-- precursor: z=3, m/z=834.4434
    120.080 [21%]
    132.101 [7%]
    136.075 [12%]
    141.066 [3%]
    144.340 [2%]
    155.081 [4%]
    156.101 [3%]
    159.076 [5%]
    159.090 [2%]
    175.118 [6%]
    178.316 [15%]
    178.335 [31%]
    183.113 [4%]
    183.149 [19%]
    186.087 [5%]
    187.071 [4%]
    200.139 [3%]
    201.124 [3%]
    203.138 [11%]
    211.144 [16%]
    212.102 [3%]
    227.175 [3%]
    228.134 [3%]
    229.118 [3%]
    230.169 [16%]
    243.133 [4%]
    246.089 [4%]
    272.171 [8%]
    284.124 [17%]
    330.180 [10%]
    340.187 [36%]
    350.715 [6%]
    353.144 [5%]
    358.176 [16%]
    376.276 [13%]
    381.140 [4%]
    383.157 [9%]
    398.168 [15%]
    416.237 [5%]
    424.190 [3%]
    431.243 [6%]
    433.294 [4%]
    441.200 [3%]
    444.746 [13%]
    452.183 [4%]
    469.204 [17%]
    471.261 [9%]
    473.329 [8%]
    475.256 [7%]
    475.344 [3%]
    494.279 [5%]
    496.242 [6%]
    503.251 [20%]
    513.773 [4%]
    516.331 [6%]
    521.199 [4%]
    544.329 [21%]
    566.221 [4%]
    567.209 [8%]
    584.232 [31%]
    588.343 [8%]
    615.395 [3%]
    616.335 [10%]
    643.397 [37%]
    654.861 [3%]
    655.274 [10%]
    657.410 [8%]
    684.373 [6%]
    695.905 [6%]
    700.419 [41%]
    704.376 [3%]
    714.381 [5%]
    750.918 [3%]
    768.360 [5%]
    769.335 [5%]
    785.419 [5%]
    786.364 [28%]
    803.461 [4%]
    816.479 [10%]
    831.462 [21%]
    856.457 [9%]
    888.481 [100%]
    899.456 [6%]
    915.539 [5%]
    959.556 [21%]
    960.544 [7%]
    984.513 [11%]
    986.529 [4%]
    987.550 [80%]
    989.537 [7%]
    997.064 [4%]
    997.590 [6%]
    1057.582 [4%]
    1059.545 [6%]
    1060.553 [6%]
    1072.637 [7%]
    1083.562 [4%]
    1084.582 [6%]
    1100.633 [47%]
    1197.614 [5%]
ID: [+229.1629]-SNLVGMGVIPLEYLPGENADAL [0.99]
Protein: Cytoplasmic aconitate hydratase (ACO1, P21399)
Species: Homo sapiens
Observed mass: 2500.308 Da
Specificity: one end was not made by the enzyme
Fragment ions: {"y1": 132.101, "Imm-Y": 136.075, "int(PG)": 155.081, "int(GE-28)": 159.076, "int(IP-28)": 183.149, "int(NA)": 186.087, "int(GE)": 187.071, "int(NL-28)": 200.139, "y2": 203.138, "int(IP)": 211.144, "int(NL)": 228.134, "tag ion": 230.169, "int(LE)": 243.133, "int(GMG)": 246.089, "int(PGE)": 284.124, "int(PLE)": 340.187, "int(PGEN)": 398.168, "b2": 431.243, "int(PGENA)": 469.204, "y5": 503.251, "a3": 516.331, "b3": 544.329, "int(PGENAD)": 584.232, "int(PLEYL)": 616.335, "b4": 643.397, "b5": 700.419, "y8-18": 768.360, "y8-17": 769.335, "y8": 786.364, "a6": 803.461, "b6": 831.462, "b7": 888.481, "y9": 899.456, "a8": 959.556, "b8": 987.550, "a9": 1072.637, "b9": 1100.633}

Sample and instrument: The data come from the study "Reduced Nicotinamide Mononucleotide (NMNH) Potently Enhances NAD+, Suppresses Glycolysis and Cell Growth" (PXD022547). Organism: Homo sapiens. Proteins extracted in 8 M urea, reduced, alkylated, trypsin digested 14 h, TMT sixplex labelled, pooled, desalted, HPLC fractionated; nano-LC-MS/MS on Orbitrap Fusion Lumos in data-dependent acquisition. The proteins had been digested by trypsin. MS2 spectra: HCD, acquired on Orbitrap Fusion Lumos.